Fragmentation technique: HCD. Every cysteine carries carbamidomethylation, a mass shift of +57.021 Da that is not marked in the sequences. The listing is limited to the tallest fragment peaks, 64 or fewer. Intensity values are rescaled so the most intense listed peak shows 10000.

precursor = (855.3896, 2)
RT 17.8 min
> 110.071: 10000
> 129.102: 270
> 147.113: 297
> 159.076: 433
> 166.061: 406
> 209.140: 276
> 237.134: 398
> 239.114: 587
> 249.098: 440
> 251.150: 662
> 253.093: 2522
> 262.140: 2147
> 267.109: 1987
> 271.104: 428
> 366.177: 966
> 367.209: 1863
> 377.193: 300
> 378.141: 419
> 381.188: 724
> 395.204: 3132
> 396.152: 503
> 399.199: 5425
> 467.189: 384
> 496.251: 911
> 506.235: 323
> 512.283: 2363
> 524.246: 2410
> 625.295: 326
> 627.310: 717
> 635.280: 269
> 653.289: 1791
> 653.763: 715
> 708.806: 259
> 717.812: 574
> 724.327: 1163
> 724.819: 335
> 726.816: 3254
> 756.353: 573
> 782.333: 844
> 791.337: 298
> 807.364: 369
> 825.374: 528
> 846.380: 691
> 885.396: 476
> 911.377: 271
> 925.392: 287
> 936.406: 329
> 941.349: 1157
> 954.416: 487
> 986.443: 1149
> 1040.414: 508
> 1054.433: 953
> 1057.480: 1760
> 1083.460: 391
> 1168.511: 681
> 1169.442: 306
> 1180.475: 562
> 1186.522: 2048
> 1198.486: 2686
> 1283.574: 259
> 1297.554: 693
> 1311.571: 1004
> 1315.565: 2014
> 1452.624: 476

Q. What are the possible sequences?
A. {"TGVHEEATEEDIHDK": "very strong"}

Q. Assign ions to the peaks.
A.
147.113	y1
262.140	y2
399.199	y3
512.283	y4
627.310	y5
756.353	y6
885.396	y7
986.443	y8
1057.480	y9
1186.522	y10
1315.565	y11
1452.624	y12
726.816	y12²⁺
159.076	b2
395.204	b4
524.246	b5
653.289	b6
724.327	b7
825.374	b8
954.416	b9
1083.460	b10
1198.486	b11
1311.571	b12
724.819	b13²⁺
782.333	b14²⁺
129.102	y1-H2O
381.188	y3-H2O
1168.511	y10-H2O
1297.554	y11-H2O
717.812	y12-H2O²⁺
377.193	b4-H2O
506.235	b5-H2O
635.280	b6-H2O
807.364	b8-H2O
936.406	b9-H2O
1180.475	b11-H2O
367.209	a4
496.251	a5
625.295	a6
1283.574	a12
846.380	p-H2O²⁺
209.140	int. VH-CO
237.134	int. VH
239.114	int. HE-CO
249.098	int. HE-H2O
251.150	int. IH
253.093	int. HD
267.109	int. HE
366.177	int. VHE
378.141	int. HEE-H2O
396.152	int. HEE
467.189	int. HEEA
110.071	Imm-H

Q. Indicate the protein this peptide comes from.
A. RNA-binding protein 8A (RBM8A, Q9Y5S9), residues 78 to 92.

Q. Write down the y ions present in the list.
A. y1, y2, y3, y4, y5, y6, y7, y8, y9, y10, y11 and y12.

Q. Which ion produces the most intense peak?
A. m/z 110.071 is Imm-H: the immonium ion of histidine.